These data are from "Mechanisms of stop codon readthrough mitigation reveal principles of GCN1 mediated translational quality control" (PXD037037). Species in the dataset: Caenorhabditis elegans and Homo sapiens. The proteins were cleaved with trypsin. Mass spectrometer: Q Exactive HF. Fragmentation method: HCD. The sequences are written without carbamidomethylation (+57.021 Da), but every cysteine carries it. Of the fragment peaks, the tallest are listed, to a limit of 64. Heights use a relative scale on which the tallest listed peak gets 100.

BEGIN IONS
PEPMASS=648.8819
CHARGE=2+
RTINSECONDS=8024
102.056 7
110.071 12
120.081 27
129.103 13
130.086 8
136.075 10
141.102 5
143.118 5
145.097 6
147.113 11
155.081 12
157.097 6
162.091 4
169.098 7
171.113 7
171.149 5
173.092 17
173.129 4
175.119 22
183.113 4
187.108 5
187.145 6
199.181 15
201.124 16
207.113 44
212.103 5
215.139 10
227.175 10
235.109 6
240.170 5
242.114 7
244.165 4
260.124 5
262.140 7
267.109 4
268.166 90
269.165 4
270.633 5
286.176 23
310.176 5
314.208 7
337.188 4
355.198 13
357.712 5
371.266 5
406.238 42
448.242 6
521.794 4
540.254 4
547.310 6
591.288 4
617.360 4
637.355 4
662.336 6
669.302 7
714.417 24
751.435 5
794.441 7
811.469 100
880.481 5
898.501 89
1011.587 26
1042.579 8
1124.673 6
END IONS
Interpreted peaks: 811.469 = y7+, 268.166 = b3-H2O+, 898.501 = y8+, 406.238 = y7++, 1011.587 = y9+, 714.417 = y6+, 286.176 = b3+, 175.119 = y1+, 173.092 = b2+, 201.124 = LS internal, 199.181 = LL-CO internal, 155.081 = b2-H2O+, 215.139 = TL internal, 227.175 = LL internal, 102.056 = imm(E), 794.441 = y7-NH3+, 314.208 = LLS internal, 145.097 = a2+, 187.145 = TL-CO internal, 1124.673 = y10+, 357.712 = y6++, 880.481 = y8-H2O+, 637.355 = PPSLLE internal, 617.360 = y5+, 183.113 = LS-H2O internal, 173.129 = LS-CO internal
Ranked matches:
1. ATLLSPPSLLER 0.99
Modifications: none; Elemental formula: C58H101N15O18; Bonds covered: 7 of 11; Protein: Major facilitator superfamily (MFS) profile domain-containing protein (mct-6, O17328); Residues: 236-247; Precursor neutral mass: 1295.749 Da; Order not fixed by the main ion series: A1-T2, S8-E11
Probably mixed in: SFPASFHEPGLLDVSVDK, 3+, precursor 649.00. Ions: 147.113 = y1+, 235.109 = b2+, 262.140 = y2+, 448.242 = y4+, 547.310 = y5+, 662.336 = y6+, 1042.579 = y10+